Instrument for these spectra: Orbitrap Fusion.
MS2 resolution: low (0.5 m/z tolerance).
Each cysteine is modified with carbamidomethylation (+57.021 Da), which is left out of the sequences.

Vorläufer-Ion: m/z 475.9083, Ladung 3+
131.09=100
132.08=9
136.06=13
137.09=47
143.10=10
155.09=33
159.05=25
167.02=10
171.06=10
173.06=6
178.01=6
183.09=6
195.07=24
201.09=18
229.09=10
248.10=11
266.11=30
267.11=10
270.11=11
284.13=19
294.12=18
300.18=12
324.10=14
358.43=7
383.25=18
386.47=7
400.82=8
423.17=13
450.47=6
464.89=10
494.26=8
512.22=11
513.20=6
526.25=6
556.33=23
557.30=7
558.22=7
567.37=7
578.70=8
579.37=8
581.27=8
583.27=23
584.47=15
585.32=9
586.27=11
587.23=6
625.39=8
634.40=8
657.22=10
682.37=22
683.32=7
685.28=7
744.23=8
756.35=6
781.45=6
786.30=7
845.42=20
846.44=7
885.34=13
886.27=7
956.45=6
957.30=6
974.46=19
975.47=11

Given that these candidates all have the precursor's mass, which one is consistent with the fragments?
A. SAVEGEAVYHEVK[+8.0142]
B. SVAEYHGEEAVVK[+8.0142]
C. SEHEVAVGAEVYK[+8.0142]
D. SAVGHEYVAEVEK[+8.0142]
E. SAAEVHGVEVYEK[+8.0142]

SAVGHEYVAEVEK[+8.0142], option D. Series b and y, matched ions: 7 for A, 5 for B, 3 for C, 15 for D and 4 for E.

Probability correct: 99%
Peak assignments:
- a2, 131.09
- immonium Y, 136.06
- y1-18, 137.09
- y1, 155.09
- b2, 159.05
- y2-18, 266.11
- y2, 284.13
- y3, 383.25
- y7(2+), 423.17
- y4-18, 494.26
- y4, 512.22
- y9(2+), 556.33
- b6, 581.27
- y5, 583.27
- y11-18(2+), 625.39
- y11(2+), 634.40
- y6, 682.37
- y6 iso1, 683.32
- b7, 744.23
- y7, 845.42
- y7 iso1, 846.44
- y8-18, 956.45
- y8, 974.46
- y8 iso1, 975.47